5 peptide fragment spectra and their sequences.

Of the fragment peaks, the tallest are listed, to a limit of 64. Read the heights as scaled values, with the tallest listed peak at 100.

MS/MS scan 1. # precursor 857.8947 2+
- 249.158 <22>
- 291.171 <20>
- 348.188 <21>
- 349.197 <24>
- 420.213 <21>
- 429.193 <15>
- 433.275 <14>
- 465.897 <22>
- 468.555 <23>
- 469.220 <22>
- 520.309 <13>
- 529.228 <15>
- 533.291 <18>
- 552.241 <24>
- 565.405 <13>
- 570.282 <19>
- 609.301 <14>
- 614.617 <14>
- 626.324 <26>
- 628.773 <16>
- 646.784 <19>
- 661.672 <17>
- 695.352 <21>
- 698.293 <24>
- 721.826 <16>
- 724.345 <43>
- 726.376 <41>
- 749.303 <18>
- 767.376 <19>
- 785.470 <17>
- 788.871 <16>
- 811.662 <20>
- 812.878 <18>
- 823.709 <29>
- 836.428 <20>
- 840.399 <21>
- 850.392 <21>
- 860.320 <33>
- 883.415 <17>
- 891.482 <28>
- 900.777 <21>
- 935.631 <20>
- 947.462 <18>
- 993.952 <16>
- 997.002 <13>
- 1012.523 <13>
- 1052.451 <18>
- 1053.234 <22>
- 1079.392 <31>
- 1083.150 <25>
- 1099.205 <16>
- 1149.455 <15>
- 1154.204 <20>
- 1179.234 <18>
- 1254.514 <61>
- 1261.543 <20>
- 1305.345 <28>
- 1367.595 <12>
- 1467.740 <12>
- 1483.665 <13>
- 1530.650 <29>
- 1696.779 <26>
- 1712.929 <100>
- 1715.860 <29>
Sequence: LAYLSDEM[Oxidation]NEIESGK (strong)
Modifications: oxidation on M8
Calculated mass: 1713.7767 Da
Share of listed intensity explained: 15%
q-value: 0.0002
Species: Mus musculus
Measured neutral mass: 1713.775 Da
Assigned peaks:
- 249.158 <22> (n/a)
- 291.171 <20> (y_3)
- 348.188 <21> (b_3)
- 349.197 <24> (n/a)
- 420.213 <21> (y_4)
- 429.193 <15> (n/a)
- 433.275 <14> (n/a)
- 465.897 <22> (n/a)
- 468.555 <23> (n/a)
- 469.220 <22> (n/a)
- 520.309 <13> (n/a)
- 529.228 <15> (n/a)
- 533.291 <18> (y_5)
- 552.241 <24> (n/a)
- 565.405 <13> (n/a)
- 570.282 <19> (n/a)
- 609.301 <14> (n/a)
- 614.617 <14> (n/a)
- 626.324 <26> (n/a)
- 628.773 <16> (n/a)
- 646.784 <19> (n/a)
- 661.672 <17> (n/a)
- 695.352 <21> (n/a)
- 698.293 <24> (n/a)
- 721.826 <16> (n/a)
- 724.345 <43> (n/a)
- 726.376 <41> (n/a)
- 749.303 <18> (n/a)
- 767.376 <19> (n/a)
- 785.470 <17> (n/a)
- 788.871 <16> (n/a)
- 811.662 <20> (n/a)
- 812.878 <18> (n/a)
- 823.709 <29> (n/a)
- 836.428 <20> (n/a)
- 840.399 <21> (n/a)
- 850.392 <21> (n/a)
- 860.320 <33> (n/a)
- 883.415 <17> (n/a)
- 891.482 <28> (n/a)
- 900.777 <21> (n/a)
- 935.631 <20> (n/a)
- 947.462 <18> (n/a)
- 993.952 <16> (n/a)
- 997.002 <13> (n/a)
- 1012.523 <13> (n/a)
- 1052.451 <18> (y_9)
- 1053.234 <22> (n/a)
- 1079.392 <31> (n/a)
- 1083.150 <25> (n/a)
- 1099.205 <16> (n/a)
- 1149.455 <15> (y_10-H2O)
- 1154.204 <20> (n/a)
- 1179.234 <18> (n/a)
- 1254.514 <61> (y_11)
- 1261.543 <20> (n/a)
- 1305.345 <28> (n/a)
- 1367.595 <12> (y_12)
- 1467.740 <12> (n/a)
- 1483.665 <13> (n/a)
- 1530.650 <29> (y_13)
- 1696.779 <26> (n/a)
- 1712.929 <100> (n/a)
- 1715.860 <29> (n/a)

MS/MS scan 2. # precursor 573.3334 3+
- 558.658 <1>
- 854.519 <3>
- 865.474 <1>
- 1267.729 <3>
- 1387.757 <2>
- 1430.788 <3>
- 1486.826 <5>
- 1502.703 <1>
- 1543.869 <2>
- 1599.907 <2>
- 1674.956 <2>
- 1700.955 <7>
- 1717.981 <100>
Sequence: TIVIRRDYLHYIR (strong)
Modifications: none
Calculated mass: 1716.9788 Da
Share of listed intensity explained: 90%
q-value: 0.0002
Measured neutral mass: 1716.978 Da
Assigned peaks:
- 558.658 <1> (n/a)
- 854.519 <3> (b_7)
- 865.474 <1> (n/a)
- 1267.729 <3> (b_10)
- 1387.757 <2> (y_10-NH3)
- 1430.788 <3> (b_11)
- 1486.826 <5> (y_11-NH3)
- 1502.703 <1> (n/a)
- 1543.869 <2> (b_12)
- 1599.907 <2> (y_12-NH3)
- 1674.956 <2> (n/a)
- 1700.955 <7> (n/a)
- 1717.981 <100> (parent)

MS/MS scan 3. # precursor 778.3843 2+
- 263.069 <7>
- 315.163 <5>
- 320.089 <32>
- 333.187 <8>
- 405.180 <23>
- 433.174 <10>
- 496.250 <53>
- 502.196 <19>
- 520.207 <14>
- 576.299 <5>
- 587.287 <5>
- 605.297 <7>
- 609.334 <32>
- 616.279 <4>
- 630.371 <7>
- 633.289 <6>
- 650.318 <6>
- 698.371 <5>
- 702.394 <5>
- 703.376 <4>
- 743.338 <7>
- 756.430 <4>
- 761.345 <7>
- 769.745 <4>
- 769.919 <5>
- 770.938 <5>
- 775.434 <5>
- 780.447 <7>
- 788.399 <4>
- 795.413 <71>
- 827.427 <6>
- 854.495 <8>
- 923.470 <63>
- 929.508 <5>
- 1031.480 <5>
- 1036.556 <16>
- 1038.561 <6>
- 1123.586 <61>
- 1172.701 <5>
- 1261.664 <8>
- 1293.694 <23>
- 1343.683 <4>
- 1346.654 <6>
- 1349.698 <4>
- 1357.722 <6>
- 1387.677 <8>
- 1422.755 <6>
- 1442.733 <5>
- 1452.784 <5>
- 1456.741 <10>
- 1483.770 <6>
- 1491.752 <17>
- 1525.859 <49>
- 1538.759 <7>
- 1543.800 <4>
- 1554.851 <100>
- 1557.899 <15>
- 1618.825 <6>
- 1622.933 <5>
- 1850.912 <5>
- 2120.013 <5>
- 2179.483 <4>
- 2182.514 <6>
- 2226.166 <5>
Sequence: DM[Oxidation]GLSLQWLYSAR (very strong)
Modifications: oxidation on M2
Calculated mass: 1554.7501 Da
Share of listed intensity explained: 53%
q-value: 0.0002
Species: Mus musculus
Measured neutral mass: 1554.754 Da
Assigned peaks:
- 263.069 <7> (b_2)
- 315.163 <5> (n/a)
- 320.089 <32> (b_3)
- 333.187 <8> (y_3)
- 405.180 <23> (a_4)
- 433.174 <10> (b_4)
- 496.250 <53> (y_4)
- 502.196 <19> (b_5-H2O)
- 520.207 <14> (b_5)
- 576.299 <5> (n/a)
- 587.287 <5> (n/a)
- 605.297 <7> (a_6)
- 609.334 <32> (y_5)
- 616.279 <4> (n/a)
- 630.371 <7> (n/a)
- 633.289 <6> (b_6)
- 650.318 <6> (n/a)
- 698.371 <5> (n/a)
- 702.394 <5> (n/a)
- 703.376 <4> (n/a)
- 743.338 <7> (b_7-H2O)
- 756.430 <4> (n/a)
- 761.345 <7> (b_7)
- 769.745 <4> (n/a)
- 769.919 <5> (n/a)
- 770.938 <5> (n/a)
- 775.434 <5> (n/a)
- 780.447 <7> (n/a)
- 788.399 <4> (n/a)
- 795.413 <71> (y_6)
- 827.427 <6> (n/a)
- 854.495 <8> (n/a)
- 923.470 <63> (y_7)
- 929.508 <5> (n/a)
- 1031.480 <5> (n/a)
- 1036.556 <16> (y_8)
- 1038.561 <6> (n/a)
- 1123.586 <61> (y_9)
- 1172.701 <5> (n/a)
- 1261.664 <8> (n/a)
- 1293.694 <23> (y_11)
- 1343.683 <4> (n/a)
- 1346.654 <6> (n/a)
- 1349.698 <4> (n/a)
- 1357.722 <6> (n/a)
- 1387.677 <8> (n/a)
- 1422.755 <6> (n/a)
- 1442.733 <5> (n/a)
- 1452.784 <5> (n/a)
- 1456.741 <10> (n/a)
- 1483.770 <6> (n/a)
- 1491.752 <17> (n/a)
- 1525.859 <49> (n/a)
- 1538.759 <7> (n/a)
- 1543.800 <4> (n/a)
- 1554.851 <100> (n/a)
- 1557.899 <15> (n/a)
- 1618.825 <6> (n/a)
- 1622.933 <5> (n/a)
- 1850.912 <5> (n/a)
- 2120.013 <5> (n/a)
- 2179.483 <4> (n/a)
- 2182.514 <6> (n/a)
- 2226.166 <5> (n/a)

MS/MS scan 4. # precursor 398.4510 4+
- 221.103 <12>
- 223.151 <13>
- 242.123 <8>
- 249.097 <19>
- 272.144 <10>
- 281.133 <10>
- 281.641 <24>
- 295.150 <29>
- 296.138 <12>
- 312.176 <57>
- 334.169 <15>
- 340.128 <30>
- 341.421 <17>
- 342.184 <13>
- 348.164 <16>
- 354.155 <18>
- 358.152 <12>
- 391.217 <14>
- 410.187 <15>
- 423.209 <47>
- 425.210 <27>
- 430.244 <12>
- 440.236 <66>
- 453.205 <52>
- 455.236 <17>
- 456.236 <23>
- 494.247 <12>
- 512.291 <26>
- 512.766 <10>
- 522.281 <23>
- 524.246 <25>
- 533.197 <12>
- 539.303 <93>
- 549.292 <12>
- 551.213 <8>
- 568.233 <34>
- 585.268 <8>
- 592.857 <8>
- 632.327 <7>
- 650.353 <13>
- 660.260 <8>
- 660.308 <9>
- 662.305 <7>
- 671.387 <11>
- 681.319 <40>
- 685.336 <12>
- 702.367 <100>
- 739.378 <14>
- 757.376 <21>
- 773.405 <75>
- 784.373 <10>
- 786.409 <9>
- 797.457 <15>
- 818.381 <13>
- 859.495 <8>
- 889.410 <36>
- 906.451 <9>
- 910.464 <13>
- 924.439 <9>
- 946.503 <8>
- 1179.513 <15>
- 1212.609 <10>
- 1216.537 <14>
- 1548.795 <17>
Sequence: DIHSDLHAYVQHR (very strong)
Modifications: none
Calculated mass: 1589.7699 Da
Share of listed intensity explained: 53%
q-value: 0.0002
Species: Mus musculus
Measured neutral mass: 1589.775 Da
Assigned peaks:
- 221.103 <12> (n/a)
- 223.151 <13> (n/a)
- 242.123 <8> (n/a)
- 249.097 <19> (n/a)
- 272.144 <10> (n/a)
- 281.133 <10> (n/a)
- 281.641 <24> (n/a)
- 295.150 <29> (y_2-NH3)
- 296.138 <12> (n/a)
- 312.176 <57> (y_2)
- 334.169 <15> (n/a)
- 340.128 <30> (n/a)
- 341.421 <17> (y_11++++)
- 342.184 <13> (n/a)
- 348.164 <16> (b_3-H2O)
- 354.155 <18> (n/a)
- 358.152 <12> (n/a)
- 391.217 <14> (n/a)
- 410.187 <15> (n/a)
- 423.209 <47> (y_3-NH3)
- 425.210 <27> (n/a)
- 430.244 <12> (n/a)
- 440.236 <66> (y_3)
- 453.205 <52> (b_4)
- 455.236 <17> (n/a)
- 456.236 <23> (n/a)
- 494.247 <12> (n/a)
- 512.291 <26> (n/a)
- 512.766 <10> (n/a)
- 522.281 <23> (y_4-NH3)
- 524.246 <25> (n/a)
- 533.197 <12> (n/a)
- 539.303 <93> (y_4)
- 549.292 <12> (n/a)
- 551.213 <8> (n/a)
- 568.233 <34> (b_5)
- 585.268 <8> (n/a)
- 592.857 <8> (n/a)
- 632.327 <7> (n/a)
- 650.353 <13> (n/a)
- 660.260 <8> (n/a)
- 660.308 <9> (n/a)
- 662.305 <7> (n/a)
- 671.387 <11> (n/a)
- 681.319 <40> (b_6)
- 685.336 <12> (y_5-NH3)
- 702.367 <100> (y_5)
- 739.378 <14> (n/a)
- 757.376 <21> (n/a)
- 773.405 <75> (y_6)
- 784.373 <10> (n/a)
- 786.409 <9> (n/a)
- 797.457 <15> (n/a)
- 818.381 <13> (b_7)
- 859.495 <8> (n/a)
- 889.410 <36> (b_8)
- 906.451 <9> (n/a)
- 910.464 <13> (y_7)
- 924.439 <9> (n/a)
- 946.503 <8> (n/a)
- 1179.513 <15> (n/a)
- 1212.609 <10> (n/a)
- 1216.537 <14> (n/a)
- 1548.795 <17> (n/a)

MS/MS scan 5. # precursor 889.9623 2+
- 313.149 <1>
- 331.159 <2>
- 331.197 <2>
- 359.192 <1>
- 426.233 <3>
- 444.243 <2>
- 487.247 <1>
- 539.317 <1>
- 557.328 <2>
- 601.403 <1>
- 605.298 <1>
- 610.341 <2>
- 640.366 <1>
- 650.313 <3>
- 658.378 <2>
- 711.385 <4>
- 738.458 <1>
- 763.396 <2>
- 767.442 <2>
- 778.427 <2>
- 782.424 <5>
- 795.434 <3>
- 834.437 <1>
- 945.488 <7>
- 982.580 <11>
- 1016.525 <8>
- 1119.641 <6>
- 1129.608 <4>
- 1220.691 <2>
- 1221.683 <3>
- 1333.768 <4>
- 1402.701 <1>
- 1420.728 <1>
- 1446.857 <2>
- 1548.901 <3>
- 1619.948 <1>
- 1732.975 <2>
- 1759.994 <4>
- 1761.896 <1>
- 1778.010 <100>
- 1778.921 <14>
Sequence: TSAVQYLAYATGQHLR (very strong)
Modifications: none
Calculated mass: 1777.9111 Da
Share of listed intensity explained: 25%
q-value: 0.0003
Species: Mus musculus
Measured neutral mass: 1777.910 Da
Assigned peaks:
- 313.149 <1> (n/a)
- 331.159 <2> (n/a)
- 331.197 <2> (a_4)
- 359.192 <1> (b_4)
- 426.233 <3> (n/a)
- 444.243 <2> (n/a)
- 487.247 <1> (b_5)
- 539.317 <1> (n/a)
- 557.328 <2> (n/a)
- 601.403 <1> (n/a)
- 605.298 <1> (n/a)
- 610.341 <2> (y_5)
- 640.366 <1> (n/a)
- 650.313 <3> (b_6)
- 658.378 <2> (n/a)
- 711.385 <4> (y_6)
- 738.458 <1> (n/a)
- 763.396 <2> (b_7)
- 767.442 <2> (n/a)
- 778.427 <2> (n/a)
- 782.424 <5> (y_7)
- 795.434 <3> (n/a)
- 834.437 <1> (b_8)
- 945.488 <7> (y_8)
- 982.580 <11> (n/a)
- 1016.525 <8> (y_9)
- 1119.641 <6> (n/a)
- 1129.608 <4> (y_10)
- 1220.691 <2> (n/a)
- 1221.683 <3> (n/a)
- 1333.768 <4> (n/a)
- 1402.701 <1> (n/a)
- 1420.728 <1> (y_12)
- 1446.857 <2> (n/a)
- 1548.901 <3> (n/a)
- 1619.948 <1> (n/a)
- 1732.975 <2> (n/a)
- 1759.994 <4> (n/a)
- 1761.896 <1> (n/a)
- 1778.010 <100> (n/a)
- 1778.921 <14> (parent)

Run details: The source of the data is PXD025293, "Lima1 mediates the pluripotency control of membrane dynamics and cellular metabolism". Sample organism: Mus musculus. Digest: trypsin. The spectra were recorded on timsTOF Pro. Note that fragments of known charge are reported as if singly charged.